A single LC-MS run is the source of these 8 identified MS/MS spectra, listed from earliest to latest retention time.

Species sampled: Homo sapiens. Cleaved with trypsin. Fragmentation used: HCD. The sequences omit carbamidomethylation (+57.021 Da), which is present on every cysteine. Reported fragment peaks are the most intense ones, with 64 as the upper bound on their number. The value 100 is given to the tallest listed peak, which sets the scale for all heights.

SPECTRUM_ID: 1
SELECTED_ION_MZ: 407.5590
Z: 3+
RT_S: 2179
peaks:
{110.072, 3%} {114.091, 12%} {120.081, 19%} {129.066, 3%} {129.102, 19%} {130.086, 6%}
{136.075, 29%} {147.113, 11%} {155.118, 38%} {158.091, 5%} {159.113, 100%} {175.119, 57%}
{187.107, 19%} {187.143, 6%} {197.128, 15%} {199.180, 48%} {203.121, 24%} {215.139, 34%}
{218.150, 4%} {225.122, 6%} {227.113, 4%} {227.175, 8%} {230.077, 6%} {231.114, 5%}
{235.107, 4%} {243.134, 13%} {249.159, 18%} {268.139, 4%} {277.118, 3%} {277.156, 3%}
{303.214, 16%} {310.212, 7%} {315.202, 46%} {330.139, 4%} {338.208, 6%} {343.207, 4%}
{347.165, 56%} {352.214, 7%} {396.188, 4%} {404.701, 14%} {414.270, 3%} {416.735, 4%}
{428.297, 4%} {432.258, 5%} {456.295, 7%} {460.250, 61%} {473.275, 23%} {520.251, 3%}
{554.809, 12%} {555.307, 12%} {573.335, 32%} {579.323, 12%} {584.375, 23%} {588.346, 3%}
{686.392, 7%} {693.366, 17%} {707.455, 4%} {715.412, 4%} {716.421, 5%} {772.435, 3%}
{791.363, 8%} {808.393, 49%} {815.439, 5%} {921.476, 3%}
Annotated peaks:
159.113	a2
175.119	y1
808.393	y6
120.081	Imm-F
187.107	b2
693.366	y5
303.214	y2
404.701	y6²⁺
579.323	y4
791.363	y6-NH3
158.091	y1-NH3
432.258	y3
396.188	y6-NH3²⁺
921.476	y7
First choice: SVLIN(deam)NFEKR (98%)
Molecular formula: C54H89N15O17 | Protein: Polyglutamylase complex subunit TTLL1 (TTLL1, O95922)

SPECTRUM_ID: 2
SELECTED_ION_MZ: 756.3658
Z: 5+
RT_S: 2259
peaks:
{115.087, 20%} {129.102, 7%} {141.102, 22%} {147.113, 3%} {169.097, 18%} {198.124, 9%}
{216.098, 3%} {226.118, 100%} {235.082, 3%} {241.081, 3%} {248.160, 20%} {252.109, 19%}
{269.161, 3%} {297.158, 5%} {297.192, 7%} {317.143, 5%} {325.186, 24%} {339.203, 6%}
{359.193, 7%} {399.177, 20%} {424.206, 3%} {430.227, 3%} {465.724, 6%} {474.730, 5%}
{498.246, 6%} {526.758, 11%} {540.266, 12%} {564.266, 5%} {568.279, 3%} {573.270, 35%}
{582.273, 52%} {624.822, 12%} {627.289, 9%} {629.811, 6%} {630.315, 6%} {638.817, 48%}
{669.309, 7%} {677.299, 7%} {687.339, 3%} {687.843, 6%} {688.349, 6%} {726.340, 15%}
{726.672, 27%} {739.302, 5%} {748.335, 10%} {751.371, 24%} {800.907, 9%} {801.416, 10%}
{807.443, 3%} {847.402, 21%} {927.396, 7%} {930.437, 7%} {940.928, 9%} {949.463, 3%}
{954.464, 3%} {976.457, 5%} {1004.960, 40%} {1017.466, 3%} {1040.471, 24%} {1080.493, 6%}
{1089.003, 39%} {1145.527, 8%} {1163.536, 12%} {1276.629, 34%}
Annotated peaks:
226.118	internal PQ
582.273	b11²⁺
638.817	b12²⁺
1004.960	y18²⁺
1089.003	y20²⁺
573.270	b11-H2O²⁺
1276.629	b12
726.672	y20³⁺+i
751.371	b14²⁺
325.186	internal PQV
1040.471	y19²⁺
141.102	internal PA-CO
847.402	b8
248.160	y2
169.097	internal PA
726.340	y20³⁺
1163.536	b11
540.266	y4
801.416	b15²⁺+i
748.335	b7
940.928	y16²⁺
800.907	b15²⁺
198.124	internal PQ-CO
1145.527	b11-H2O
359.193	y3-H2O
677.299	b6
669.309	y5
129.102	y1-H2O
927.396	y7
930.437	b9-H2O
688.349	b13²⁺+2i
630.315	b12-H2O²⁺+i
1080.493	y20-NH3²⁺
465.724	b9-H2O²⁺
339.203	internal QLP
687.843	b13²⁺+i
629.811	b12-H2O²⁺
474.730	b9²⁺
317.143	internal TSQ
297.158	internal PAGA
430.227	internal TSQL
147.113	y1
687.339	b13²⁺
1017.466	b10-H2O
424.206	b8²⁺
216.098	internal SQ
First choice: SDVTHHAVTSQLPQVPAGAGSRPIGEQEEEEYETK selected as M+1 (90%)
Molecular formula: C160H250N46O60 | Protein: E3 ubiquitin-protein ligase HECTD1 (HECTD1, Q9ULT8)

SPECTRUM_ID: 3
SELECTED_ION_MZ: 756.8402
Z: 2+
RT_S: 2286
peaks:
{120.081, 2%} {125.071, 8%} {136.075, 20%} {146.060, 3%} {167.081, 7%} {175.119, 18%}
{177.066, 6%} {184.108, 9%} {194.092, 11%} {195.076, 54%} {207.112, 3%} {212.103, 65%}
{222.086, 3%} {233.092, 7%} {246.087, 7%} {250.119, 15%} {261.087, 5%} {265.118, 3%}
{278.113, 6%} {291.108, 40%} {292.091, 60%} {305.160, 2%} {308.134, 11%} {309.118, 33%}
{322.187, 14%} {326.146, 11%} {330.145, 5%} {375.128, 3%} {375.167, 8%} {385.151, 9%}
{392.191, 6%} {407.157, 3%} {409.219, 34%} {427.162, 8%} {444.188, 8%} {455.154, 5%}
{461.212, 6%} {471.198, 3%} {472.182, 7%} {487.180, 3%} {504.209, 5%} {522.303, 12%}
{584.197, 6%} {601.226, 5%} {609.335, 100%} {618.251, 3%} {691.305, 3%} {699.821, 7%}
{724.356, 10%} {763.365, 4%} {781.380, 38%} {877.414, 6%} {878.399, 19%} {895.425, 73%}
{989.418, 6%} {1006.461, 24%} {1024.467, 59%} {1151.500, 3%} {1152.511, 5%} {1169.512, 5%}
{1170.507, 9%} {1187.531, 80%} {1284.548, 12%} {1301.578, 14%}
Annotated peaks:
609.335	y5
1187.531	y10
895.425	y8
212.103	b2
1024.467	y9
195.076	b2-NH3
781.380	y7
409.219	y3
309.118	b3-NH3
1006.461	y9-H2O
136.075	Imm-Y
878.399	y8-NH3
175.119	y1
250.119	internal NY-CO
322.187	y2
1301.578	y11
522.303	y4
1284.548	y11-NH3
326.146	b3
194.092	b2-H2O
308.134	b3-H2O
724.356	y6
1170.507	y10-NH3
184.108	a2
375.167	internal PNY
699.821	y12²⁺
472.182	b4-NH3
278.113	internal NY
392.191	y3-NH3
877.414	y8-H2O
504.209	internal PNYE
1169.512	y10-H2O
601.226	b5-NH3
618.251	b5
407.157	internal NYE
691.305	y12-NH3²⁺
471.198	b4-H2O
305.160	y2-NH3
120.081	Imm-F
First choice: NPNYENGDSLSFR (99%)
Molecular formula: C64H93N19O24 | Protein: TBC1 domain family member 19 (TBC1D19, Q8N5T2)

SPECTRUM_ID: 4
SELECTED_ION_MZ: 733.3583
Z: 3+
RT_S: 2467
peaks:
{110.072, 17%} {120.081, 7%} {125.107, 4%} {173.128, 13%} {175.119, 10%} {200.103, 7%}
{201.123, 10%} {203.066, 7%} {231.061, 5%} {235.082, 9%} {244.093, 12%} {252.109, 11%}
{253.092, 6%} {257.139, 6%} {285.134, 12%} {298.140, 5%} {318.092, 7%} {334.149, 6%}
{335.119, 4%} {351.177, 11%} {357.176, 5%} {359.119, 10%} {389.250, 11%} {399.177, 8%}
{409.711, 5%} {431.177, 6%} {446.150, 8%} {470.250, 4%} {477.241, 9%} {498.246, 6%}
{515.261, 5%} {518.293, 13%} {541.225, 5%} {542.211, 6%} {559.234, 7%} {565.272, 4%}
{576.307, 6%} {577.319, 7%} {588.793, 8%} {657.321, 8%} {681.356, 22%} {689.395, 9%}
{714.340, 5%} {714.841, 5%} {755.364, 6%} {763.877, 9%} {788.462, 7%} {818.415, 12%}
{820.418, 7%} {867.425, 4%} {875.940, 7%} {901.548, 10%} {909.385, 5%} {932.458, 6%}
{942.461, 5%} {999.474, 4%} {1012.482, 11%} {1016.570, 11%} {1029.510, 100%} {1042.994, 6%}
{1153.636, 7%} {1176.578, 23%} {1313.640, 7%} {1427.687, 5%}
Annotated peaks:
1029.510	y8
1176.578	y9
681.356	y5
110.072	Imm-H
518.293	y4
173.128	a2
818.415	y6
285.134	internal HF
244.093	internal DQ
1012.482	b17²⁺
252.109	internal NH
389.250	y3
351.177	internal VNH
201.123	b2
359.119	internal DDQ
175.119	y1
763.877	y12²⁺
657.321	y10²⁺
588.793	y9²⁺
399.177	internal NHF
446.150	internal SDDQ
318.092	internal SDD
120.081	Imm-F
559.234	b5
875.940	y14-NH3²⁺
1313.640	y10
203.066	internal SD
820.418	y13²⁺
755.364	y12-NH3²⁺
431.177	b4
498.246	internal VNHF
932.458	y7
1042.994	y17²⁺
257.139	internal HF-CO
542.211	b5-NH3
714.841	y11²⁺+i
231.061	internal DD
714.340	y11²⁺
541.225	b5-H2O
1427.687	y11
357.176	internal DQI
515.261	y8²⁺
409.711	y6²⁺
298.140	b3-H2O
867.425	b8-H2O
999.474	y16²⁺
First choice: LSDDQIVNHFPNHYELTR (99%)
Molecular formula: C97H144N28O31 | Protein: Polyglutamylase complex subunit TTLL1 (TTLL1, O95922)

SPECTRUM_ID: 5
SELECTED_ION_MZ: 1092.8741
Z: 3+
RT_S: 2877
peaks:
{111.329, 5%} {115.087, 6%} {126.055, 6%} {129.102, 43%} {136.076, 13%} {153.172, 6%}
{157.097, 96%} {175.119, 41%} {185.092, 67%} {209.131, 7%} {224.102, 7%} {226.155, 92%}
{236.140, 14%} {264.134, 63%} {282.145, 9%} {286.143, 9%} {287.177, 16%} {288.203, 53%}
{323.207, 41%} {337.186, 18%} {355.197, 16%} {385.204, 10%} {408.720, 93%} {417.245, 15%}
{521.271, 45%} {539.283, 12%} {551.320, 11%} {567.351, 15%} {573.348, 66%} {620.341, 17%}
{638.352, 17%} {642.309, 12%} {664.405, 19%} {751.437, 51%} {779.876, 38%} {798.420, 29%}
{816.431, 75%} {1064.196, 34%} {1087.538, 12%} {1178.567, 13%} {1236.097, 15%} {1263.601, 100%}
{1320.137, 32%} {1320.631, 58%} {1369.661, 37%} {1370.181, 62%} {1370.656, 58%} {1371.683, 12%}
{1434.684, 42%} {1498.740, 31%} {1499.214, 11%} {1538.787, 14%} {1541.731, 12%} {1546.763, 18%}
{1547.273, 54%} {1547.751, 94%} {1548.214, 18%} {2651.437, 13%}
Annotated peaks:
1263.601	y22²⁺
157.097	a2
408.720	y7²⁺
226.155	internal PK
816.431	y7
185.092	b2
573.348	y4
264.134	b3-H2O
1320.631	y23²⁺+i
1547.273	y27²⁺+i
288.203	y2
751.437	b7
521.271	b5-H2O
323.207	internal PPK
175.119	y1
779.876	y14²⁺
1369.661	y24²⁺
1320.137	y23²⁺
798.420	y7-H2O
664.405	internal PPKEVL
1546.763	y27²⁺
337.186	internal PKE-H2O
638.352	b6
620.341	b6-H2O
355.197	internal PKE
287.177	y4²⁺
417.245	y3
567.351	internal PKEVL
136.076	Imm-Y
1541.731	y14-NH3
539.283	b5
551.320	internal PPKEV
282.145	b3
First choice: SPPKEVLGNYEILYDEELAQGDGADRELR (90%)
Molecular formula: C142H222N38O51 | Protein: Polyglutamylase complex subunit TTLL1 (TTLL1, O95922)

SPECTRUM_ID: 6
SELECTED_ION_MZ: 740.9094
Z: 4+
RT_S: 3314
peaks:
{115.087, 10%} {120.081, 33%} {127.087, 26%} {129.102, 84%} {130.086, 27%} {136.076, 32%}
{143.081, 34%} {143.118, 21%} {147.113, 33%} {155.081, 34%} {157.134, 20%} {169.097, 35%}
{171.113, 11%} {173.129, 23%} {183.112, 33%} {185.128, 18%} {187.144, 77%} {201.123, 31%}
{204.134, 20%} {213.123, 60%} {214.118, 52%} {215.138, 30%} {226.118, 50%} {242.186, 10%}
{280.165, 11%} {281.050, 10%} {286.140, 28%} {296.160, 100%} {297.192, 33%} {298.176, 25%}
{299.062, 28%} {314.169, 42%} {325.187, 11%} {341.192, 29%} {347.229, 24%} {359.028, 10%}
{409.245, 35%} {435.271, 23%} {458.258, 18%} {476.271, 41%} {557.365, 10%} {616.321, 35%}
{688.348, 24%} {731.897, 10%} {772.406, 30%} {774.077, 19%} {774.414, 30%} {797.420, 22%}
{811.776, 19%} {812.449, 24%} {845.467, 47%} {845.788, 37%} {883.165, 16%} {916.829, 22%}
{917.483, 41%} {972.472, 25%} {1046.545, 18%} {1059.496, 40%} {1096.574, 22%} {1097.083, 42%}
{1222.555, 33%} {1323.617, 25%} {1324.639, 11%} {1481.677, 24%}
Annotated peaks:
296.160	b3-H2O
129.102	y1-H2O
213.123	b2
845.467	y21³⁺
1097.083	y18²⁺+i
314.169	b3
476.271	y4
409.245	b4-H2O
120.081	Imm-F
147.113	y1
774.414	y19³⁺+i
130.086	y1-NH3
347.229	y3
688.348	y6
916.829	y23³⁺
1096.574	y18²⁺
797.420	y13²⁺
774.077	y19³⁺
811.776	y20³⁺
458.258	y4-H2O
185.128	a2
883.165	y22³⁺
First choice: (ac)-AVTITLKTLQQQTFKIRMEPDETVK (90%)
Molecular formula: C131H222N34O41S | Protein: UV excision repair protein RAD23 homolog A (RAD23A, P54725)

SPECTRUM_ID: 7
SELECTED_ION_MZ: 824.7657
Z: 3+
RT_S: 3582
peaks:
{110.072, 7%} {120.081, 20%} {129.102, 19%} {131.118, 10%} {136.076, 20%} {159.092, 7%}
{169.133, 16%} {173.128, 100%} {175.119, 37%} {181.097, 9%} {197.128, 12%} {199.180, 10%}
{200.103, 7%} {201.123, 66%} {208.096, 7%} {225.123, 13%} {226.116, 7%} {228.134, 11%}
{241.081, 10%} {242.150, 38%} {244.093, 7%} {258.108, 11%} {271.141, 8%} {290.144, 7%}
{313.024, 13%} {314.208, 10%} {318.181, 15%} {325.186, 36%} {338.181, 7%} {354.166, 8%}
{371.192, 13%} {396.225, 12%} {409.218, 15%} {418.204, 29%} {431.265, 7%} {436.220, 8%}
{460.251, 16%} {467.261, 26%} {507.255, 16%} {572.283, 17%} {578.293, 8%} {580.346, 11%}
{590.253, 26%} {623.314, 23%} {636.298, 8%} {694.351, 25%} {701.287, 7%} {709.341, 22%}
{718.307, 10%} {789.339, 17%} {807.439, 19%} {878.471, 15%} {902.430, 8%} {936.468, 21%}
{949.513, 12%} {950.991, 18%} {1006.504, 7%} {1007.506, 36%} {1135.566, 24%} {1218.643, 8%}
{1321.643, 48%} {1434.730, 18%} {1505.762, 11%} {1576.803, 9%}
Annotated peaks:
173.128	a2
201.123	b2
1321.643	y10
242.150	internal LQ
175.119	y1
325.186	internal PVQ
1007.506	y8
467.261	internal PVQAA
1135.566	y9
709.341	y5
936.468	y7
136.076	Imm-Y
950.991	y16²⁺
1434.730	y11
572.283	y4
169.133	internal PV-CO
409.218	y3
371.192	internal LQE
197.128	internal PV
396.225	internal PVQA
258.108	internal QE
580.346	internal PVQAAI
1505.762	y12
228.134	internal VQ
314.208	b3
1576.803	y13
271.141	internal QAA
159.092	Imm-W
1006.504	y17-H2O²⁺
338.181	y2
200.103	internal QA
110.072	Imm-H
First choice: TVLQEPVQAAIWQALNHYAYR selected as M+1 (90%)
Molecular formula: C114H171N31O31 | Protein: Cell division cycle protein 27 homolog (CDC27, P30260)
Likely co-fragmented peptide: EVLGNYEILYDEELAQGDGADR (3+), giving y2 290.144, y4 418.204, y6 590.253, y7 718.307, y9 902.430

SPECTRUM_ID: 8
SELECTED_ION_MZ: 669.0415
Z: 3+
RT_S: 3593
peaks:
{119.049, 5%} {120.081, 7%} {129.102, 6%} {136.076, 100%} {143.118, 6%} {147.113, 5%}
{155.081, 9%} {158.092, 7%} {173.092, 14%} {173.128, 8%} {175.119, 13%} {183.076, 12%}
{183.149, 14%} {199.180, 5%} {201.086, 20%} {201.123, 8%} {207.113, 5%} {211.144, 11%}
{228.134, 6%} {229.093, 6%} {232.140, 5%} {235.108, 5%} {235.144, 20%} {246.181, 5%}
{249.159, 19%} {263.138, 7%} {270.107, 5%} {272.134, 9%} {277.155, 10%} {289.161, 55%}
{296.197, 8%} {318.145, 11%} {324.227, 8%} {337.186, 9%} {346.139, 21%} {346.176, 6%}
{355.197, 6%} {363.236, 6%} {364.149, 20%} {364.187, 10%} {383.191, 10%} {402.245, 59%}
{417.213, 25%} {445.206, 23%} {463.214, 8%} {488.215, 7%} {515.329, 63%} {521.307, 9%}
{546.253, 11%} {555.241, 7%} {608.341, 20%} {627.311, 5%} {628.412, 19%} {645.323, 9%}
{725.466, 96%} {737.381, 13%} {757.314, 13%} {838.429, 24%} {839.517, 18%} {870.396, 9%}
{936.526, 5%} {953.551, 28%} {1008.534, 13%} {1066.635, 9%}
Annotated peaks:
136.076	Imm-Y
725.466	y7
515.329	y5
402.245	y4
289.161	y3
953.551	y9
445.206	b4-H2O
346.139	b3-H2O
201.086	b2
235.144	internal YV-CO
364.149	b3
628.412	y6
249.159	internal LY-CO
183.149	internal PL-CO
173.092	a2
175.119	y1
183.076	b2-H2O
211.144	internal PL
277.155	internal LY
364.187	internal SLY
272.134	y3-NH3
1066.635	y10
645.323	b6-H2O
201.123	internal IS
324.227	internal PLL
173.128	internal IS-CO
463.214	b4
158.092	y1-NH3
263.138	internal YV
228.134	internal IN
363.236	y7²⁺
346.176	internal SLY-H2O
229.093	internal NN
232.140	y2
207.113	internal AY-CO
936.526	y9-NH3
235.108	internal AY
First choice: EAYVISLYINNPLLIGGR (99%)
Molecular formula: C93H149N23O26 | Protein: Polyglutamylase complex subunit TTLL1 (TTLL1, O95922)